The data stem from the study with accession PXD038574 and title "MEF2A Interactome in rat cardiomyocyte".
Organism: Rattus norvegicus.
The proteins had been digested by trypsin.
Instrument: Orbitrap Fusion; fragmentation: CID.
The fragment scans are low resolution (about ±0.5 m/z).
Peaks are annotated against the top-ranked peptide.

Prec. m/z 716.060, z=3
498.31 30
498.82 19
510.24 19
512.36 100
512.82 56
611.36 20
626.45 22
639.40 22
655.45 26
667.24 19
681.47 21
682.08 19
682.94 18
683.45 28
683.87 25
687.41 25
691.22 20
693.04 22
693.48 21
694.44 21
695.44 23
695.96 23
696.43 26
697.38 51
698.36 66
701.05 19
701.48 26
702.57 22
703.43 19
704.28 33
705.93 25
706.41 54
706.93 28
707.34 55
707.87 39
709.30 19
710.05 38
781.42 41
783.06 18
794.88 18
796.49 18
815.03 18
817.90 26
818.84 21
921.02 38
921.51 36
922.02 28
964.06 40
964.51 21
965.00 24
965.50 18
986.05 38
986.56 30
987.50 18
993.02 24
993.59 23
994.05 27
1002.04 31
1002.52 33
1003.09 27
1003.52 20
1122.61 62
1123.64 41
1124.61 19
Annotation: -
ID: unknown